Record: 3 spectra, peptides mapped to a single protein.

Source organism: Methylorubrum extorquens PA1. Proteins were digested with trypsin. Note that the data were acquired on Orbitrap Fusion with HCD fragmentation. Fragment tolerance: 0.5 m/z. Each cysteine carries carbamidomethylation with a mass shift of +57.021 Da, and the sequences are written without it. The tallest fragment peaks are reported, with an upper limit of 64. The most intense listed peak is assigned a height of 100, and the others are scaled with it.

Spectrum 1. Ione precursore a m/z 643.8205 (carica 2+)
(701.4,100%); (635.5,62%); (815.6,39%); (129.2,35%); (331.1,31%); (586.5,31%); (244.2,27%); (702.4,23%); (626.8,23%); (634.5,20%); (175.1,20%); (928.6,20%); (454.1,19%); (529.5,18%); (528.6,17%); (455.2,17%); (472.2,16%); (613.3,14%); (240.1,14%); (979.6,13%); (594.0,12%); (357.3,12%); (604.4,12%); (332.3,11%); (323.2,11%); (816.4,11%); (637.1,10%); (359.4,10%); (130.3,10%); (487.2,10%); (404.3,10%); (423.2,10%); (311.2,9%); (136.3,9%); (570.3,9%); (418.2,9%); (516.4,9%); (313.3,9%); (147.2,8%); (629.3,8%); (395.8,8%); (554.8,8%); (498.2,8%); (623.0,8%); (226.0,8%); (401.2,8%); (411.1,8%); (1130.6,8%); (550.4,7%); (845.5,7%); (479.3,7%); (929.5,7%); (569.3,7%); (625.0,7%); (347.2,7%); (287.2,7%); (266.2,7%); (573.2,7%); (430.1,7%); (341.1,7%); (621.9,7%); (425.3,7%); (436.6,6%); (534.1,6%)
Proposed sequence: DDKLNPGEAATR
Confidence: 0.99
Ion assignments: y1 = 175.1, a3 = 331.1, b3-H2O = 341.1, y3 = 347.2, b3 = 359.4, y4-NH3 = 401.2, y4 = 418.2, b4-H2O = 454.1, b4 = 472.2, b5-NH3 = 569.3, b5 or y11++ = 586.5, y6 = 604.4, y7 = 701.4, y7 isotope = 702.4, y8 = 815.6, y8 isotope = 816.4, y9 = 928.6, y9 isotope = 929.5

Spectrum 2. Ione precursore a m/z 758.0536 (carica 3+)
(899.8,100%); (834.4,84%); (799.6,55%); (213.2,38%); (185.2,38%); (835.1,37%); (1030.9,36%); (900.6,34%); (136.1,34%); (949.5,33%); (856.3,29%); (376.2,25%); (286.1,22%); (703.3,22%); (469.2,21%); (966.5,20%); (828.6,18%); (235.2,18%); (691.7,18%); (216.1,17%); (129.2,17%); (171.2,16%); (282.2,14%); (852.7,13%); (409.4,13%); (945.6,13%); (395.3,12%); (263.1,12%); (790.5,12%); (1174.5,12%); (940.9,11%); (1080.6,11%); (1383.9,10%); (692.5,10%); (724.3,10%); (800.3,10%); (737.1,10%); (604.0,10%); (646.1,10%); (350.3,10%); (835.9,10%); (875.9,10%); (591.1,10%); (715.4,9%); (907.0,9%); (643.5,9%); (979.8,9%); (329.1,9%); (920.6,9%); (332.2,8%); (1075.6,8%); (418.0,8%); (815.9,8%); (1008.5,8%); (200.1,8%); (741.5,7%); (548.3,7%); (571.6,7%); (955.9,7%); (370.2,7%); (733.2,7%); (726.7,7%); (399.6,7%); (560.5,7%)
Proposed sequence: VLYVSISQSDTINEAKDFSR
Confidence: 0.99
Ion assignments: imm(Y) = 136.1, a2 = 185.2, b2 = 213.2, b3 = 376.2, y3 = 409.4, y10++ = 591.1, y12++ = 691.7, y14-H2O++ = 790.5, y14++ = 799.6, y15++ = 856.3, y16++ = 899.8, y17++ or y8-NH3 = 949.5, y8 = 966.5, y18++ = 1030.9, b10-NH3 = 1075.6

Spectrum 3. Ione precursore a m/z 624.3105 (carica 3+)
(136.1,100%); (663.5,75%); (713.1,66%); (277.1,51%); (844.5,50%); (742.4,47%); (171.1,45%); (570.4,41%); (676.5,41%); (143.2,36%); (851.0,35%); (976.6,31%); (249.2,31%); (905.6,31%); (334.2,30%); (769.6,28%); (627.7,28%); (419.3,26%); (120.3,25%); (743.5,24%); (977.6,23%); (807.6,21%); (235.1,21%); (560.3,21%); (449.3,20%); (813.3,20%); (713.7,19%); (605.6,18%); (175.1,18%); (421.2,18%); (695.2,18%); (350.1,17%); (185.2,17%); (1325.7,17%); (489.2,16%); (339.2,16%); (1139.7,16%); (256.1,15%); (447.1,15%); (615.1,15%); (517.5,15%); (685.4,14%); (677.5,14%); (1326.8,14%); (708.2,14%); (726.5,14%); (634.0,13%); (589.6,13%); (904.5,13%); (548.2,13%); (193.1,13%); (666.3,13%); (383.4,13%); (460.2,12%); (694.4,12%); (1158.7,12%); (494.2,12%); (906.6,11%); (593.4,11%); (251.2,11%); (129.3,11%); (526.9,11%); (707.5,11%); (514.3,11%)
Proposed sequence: VAYLVADYAYGHEMLR
Confidence: 0.99
Ion assignments: imm(Y) = 136.1, a2 = 143.2, b2 = 171.1, y1 = 175.1, b3 = 334.2, y3 = 419.3, y8++ = 489.2, y4 = 548.2, y9++ = 570.4, y11++ = 663.5, y5 = 685.4, y12++ = 713.1, y6 = 742.4, y6 isotope = 743.5, y13++ = 769.6, y14++ = 851.0, y7 = 905.6, y7 isotope = 906.6, y8 = 976.6, y8 isotope = 977.6, y9 = 1139.7, y11 = 1325.7, y11 isotope = 1326.8

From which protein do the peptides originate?
ABC transporter substrate-binding protein (KEC54_07240, A0A2N9AVN4).

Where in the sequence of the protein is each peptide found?
DDKLNPGEAATR (88-99), VLYVSISQSDTINEAKDFSR (133-152), VAYLVADYAYGHEMLR (179-194).

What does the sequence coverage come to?
That is 48 of 415 residues, so 12%.